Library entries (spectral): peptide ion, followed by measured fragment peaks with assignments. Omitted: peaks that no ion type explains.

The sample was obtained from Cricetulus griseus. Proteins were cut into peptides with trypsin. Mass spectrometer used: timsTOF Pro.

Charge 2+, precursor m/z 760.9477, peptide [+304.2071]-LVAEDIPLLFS
120.082 43 F immonium
211.145 16 internal IP
235.108 2 y2-18
253.117 2 y2
324.226 5 internal IPL
348.195 1 y3-18
418.295 6 b1
517.367 16 b2
576.334 3 y5
588.401 12 b3
717.445 7 b4
814.466 4 b5-18
832.471 100 b5
917.562 10 a6
927.559 3 b6-18
945.556 77 b6
1042.615 2 b7
1155.693 6 b8
ID confidence: very strong, 99%

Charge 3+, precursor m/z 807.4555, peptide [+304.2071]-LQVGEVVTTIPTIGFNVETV
118.085 5 y1
120.082 27 F immonium
201.124 11 y2-18
219.134 7 y2
319.141 4 internal GFN
369.212 18 internal PTIG
418.300 7 b1
516.281 5 internal PTIGF
546.356 26 b2
630.321 13 internal PTIGFN
645.424 24 b3
702.444 31 b4
803.495 11 a5
831.487 100 b5
902.561 3 a6
930.558 58 b6
1029.628 23 b7
1058.548 2 y10-18
1076.560 4 y10
1112.663 8 b8-18
1130.666 8 b8
1213.700 13 b9-18
1326.788 7 b10-18
ID confidence: very strong, 99%

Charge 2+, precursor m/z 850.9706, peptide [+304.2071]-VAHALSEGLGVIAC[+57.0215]
110.072 37 H immonium
179.050 18 y1
250.087 3 y2
363.170 2 y3
404.284 1 b1
475.318 2 b2
612.377 6 b3
683.413 13 b4
796.497 9 b5
883.528 6 b6
994.571 5 b7-18
1012.577 11 b7
1051.602 2 b8-18
1069.598 32 b8
1182.672 20 b9
1211.706 4 a10
1221.688 6 b10-18
1239.690 100 b10
1320.739 3 b11-18
1338.757 43 b11
1451.854 16 b12
1522.880 5 b13
ID confidence: very strong, 99%